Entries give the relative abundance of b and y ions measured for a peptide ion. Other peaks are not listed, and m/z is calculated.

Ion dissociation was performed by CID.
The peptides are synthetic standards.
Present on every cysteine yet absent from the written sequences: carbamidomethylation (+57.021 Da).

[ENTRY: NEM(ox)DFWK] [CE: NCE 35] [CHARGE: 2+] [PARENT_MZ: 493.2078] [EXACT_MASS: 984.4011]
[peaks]
ion at 147.113, 70 y1
ion at 244.093, 250 b2
ion at 333.192, 270 y2
ion at 371.665, 20 y5++
ion at 391.128, 90 b3
ion at 436.186, 190 y6++
ion at 480.261, 180 y3
ion at 506.155, 50 b4
ion at 595.287, 290 y4
ion at 653.224, 80 b5
ion at 742.323, 999 y5
ion at 839.303, 200 b6
ion at 871.365, 70 y6
//

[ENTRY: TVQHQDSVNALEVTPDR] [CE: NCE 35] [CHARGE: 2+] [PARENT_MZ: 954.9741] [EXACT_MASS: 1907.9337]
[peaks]
ion at 329.182, 10 b3
ion at 387.199, 340 y3
ion at 448.217, 20 b8++
ion at 466.241, 120 b4
ion at 488.246, 579 y4
ion at 587.315, 320 y5
ion at 594.299, 190 b5
ion at 709.326, 270 b6
ion at 711.355, 10 b13++
ion at 716.357, 539 y6
ion at 722.357, 20 y13++
ion at 790.887, 999 y14++
ion at 796.358, 70 b7
ion at 829.441, 250 y7
ion at 854.916, 200 y15++
ion at 867.918, 20 b16++
ion at 895.427, 170 b8
ion at 900.479, 230 y8
ion at 904.450, 50 y16++
ion at 1009.470, 140 b9
ion at 1014.521, 549 y9
ion at 1080.507, 180 b10
ion at 1113.590, 170 y10
ion at 1193.591, 350 b11
ion at 1200.622, 529 y11
ion at 1315.649, 709 y12
ion at 1322.634, 290 b12
ion at 1421.702, 579 b13
ion at 1443.707, 400 y13
ion at 1522.750, 240 b14
ion at 1580.766, 170 y14
ion at 1734.829, 130 b16
//

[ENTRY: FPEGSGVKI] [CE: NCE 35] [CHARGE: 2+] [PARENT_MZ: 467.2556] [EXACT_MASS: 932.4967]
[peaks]
ion at 208.647, 34 y4++
ion at 245.128, 149 b2
ion at 260.197, 149 y2
ion at 345.195, 46 y7++
ion at 359.265, 46 y3
ion at 374.171, 149 b3
ion at 393.721, 999 y8++
ion at 401.708, 310 b8++
ion at 416.287, 69 y4
ion at 431.193, 103 b4
ion at 503.319, 23 y5
ion at 518.225, 34 b5
ion at 560.340, 161 y6
ion at 575.246, 46 b6
ion at 674.314, 390 b7
ion at 689.383, 379 y7
ion at 786.436, 195 y8
ion at 802.409, 241 b8
//

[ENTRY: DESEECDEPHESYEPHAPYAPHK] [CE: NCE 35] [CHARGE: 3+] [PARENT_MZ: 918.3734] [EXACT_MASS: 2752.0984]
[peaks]
ion at 332.109, 60 b3
ion at 356.692, 20 y6++
ion at 381.224, 120 y3
ion at 452.262, 50 y4
ion at 461.151, 160 b4
ion at 509.267, 470 y9++
ion at 573.788, 50 y10++
ion at 590.194, 70 b5
ion at 614.707, 40 b10++
ion at 655.320, 110 y11++
ion at 679.228, 30 b11++
ion at 698.836, 330 y12++
ion at 712.378, 869 y6
ion at 722.744, 30 b12++
ion at 750.225, 100 b6
ion at 763.357, 190 y13++
ion at 783.415, 320 y7
ion at 831.887, 250 y14++
ion at 865.252, 230 b7
ion at 868.797, 70 b14++
ion at 880.413, 999 y15++
ion at 944.934, 160 y16++
ion at 985.853, 170 b16++
ion at 994.294, 270 b8
ion at 1002.448, 420 y17++
ion at 1017.526, 310 y9
ion at 1021.371, 669 b17++
ion at 1069.898, 20 b18++
ion at 1082.463, 799 y18++
ion at 1091.347, 10 b9
ion at 1146.569, 240 y10
ion at 1151.429, 110 b19++
ion at 1186.948, 310 b20++
ion at 1211.506, 190 y20++
ion at 1228.406, 90 b10
ion at 1235.474, 70 b21++
ion at 1255.022, 460 y21++
ion at 1304.004, 200 b22++
ion at 1309.632, 30 y11
ion at 1357.448, 200 b11
ion at 1396.664, 70 y12
ion at 1444.480, 40 b12
ion at 1607.544, 60 b13
ion at 1736.586, 240 b14
//

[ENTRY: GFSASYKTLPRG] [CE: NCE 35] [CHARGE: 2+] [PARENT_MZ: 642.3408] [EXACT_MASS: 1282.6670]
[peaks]
ion at 205.097, 33 b2
ion at 292.129, 100 b3
ion at 329.193, 300 y3
ion at 417.745, 33 y7++
ion at 442.277, 366 y4
ion at 450.198, 33 b5
ion at 461.261, 233 y8++
ion at 496.780, 300 y9++
ion at 526.774, 33 b10++
ion at 540.296, 899 y10++
ion at 543.325, 999 y5
ion at 604.825, 366 b11++
ion at 613.262, 133 b6
ion at 613.830, 166 y11++
ion at 671.420, 633 y6
ion at 741.357, 67 b7
ion at 834.483, 466 y7
ion at 842.404, 166 b8
ion at 921.515, 566 y8
ion at 955.488, 233 b9
ion at 992.552, 133 y9
ion at 1079.584, 166 y10
//

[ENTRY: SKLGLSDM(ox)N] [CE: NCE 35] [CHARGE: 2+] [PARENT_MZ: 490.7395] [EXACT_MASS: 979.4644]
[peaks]
ion at 216.134, 220 b2
ion at 250.166, 50 b5++
ion at 280.096, 70 y2
ion at 329.218, 60 b3
ion at 351.195, 10 b7++
ion at 386.240, 60 b4
ion at 395.123, 80 y3
ion at 424.713, 50 b8++
ion at 447.223, 60 y8++
ion at 482.155, 999 y4
ion at 499.324, 250 b5
ion at 586.356, 80 b6
ion at 595.239, 50 y5
ion at 652.261, 90 y6
ion at 701.383, 60 b7
ion at 765.345, 480 y7
ion at 848.418, 160 b8
//

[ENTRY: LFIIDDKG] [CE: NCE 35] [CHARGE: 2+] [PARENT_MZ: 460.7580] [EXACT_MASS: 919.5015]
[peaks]
ion at 261.160, 539 b2
ion at 319.161, 80 y3
ion at 330.682, 40 y6++
ion at 374.244, 190 b3
ion at 404.216, 10 y7++
ion at 423.242, 40 b7++
ion at 434.188, 140 y4
ion at 487.328, 50 b4
ion at 547.272, 400 y5
ion at 602.355, 50 b5
ion at 660.356, 999 y6
ion at 807.425, 40 y7
//

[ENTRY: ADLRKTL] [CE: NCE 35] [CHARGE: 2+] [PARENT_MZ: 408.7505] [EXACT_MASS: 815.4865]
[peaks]
ion at 132.102, 10 y1
ion at 187.071, 20 b2
ion at 233.150, 40 y2
ion at 259.176, 20 y4++
ion at 292.679, 20 b5++
ion at 315.719, 999 y5++
ion at 343.203, 180 b6++
ion at 373.232, 40 y6++
ion at 456.257, 10 b4
ion at 517.346, 50 y4
ion at 584.352, 120 b5
ion at 630.430, 30 y5
ion at 685.399, 20 b6
//

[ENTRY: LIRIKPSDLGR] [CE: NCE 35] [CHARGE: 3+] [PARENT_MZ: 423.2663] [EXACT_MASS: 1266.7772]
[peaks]
ion at 173.116, 20 y3++
ion at 175.119, 110 y1
ion at 192.142, 10 b3++
ion at 227.175, 60 b2
ion at 232.140, 90 y2
ion at 248.684, 10 b4++
ion at 274.145, 20 y5++
ion at 312.731, 120 b5++
ion at 322.672, 909 y6++
ion at 345.224, 629 y3
ion at 361.258, 280 b6++
ion at 383.277, 230 b3
ion at 386.719, 90 y7++
ion at 404.774, 330 b7++
ion at 443.261, 50 y8++
ion at 460.251, 400 y4
ion at 462.287, 300 b8++
ion at 496.361, 220 b4
ion at 518.829, 40 b9++
ion at 521.312, 260 y9++
ion at 547.283, 659 y5
ion at 577.854, 250 y10++
ion at 624.456, 999 b5
ion at 644.336, 609 y6
ion at 721.508, 30 b6
//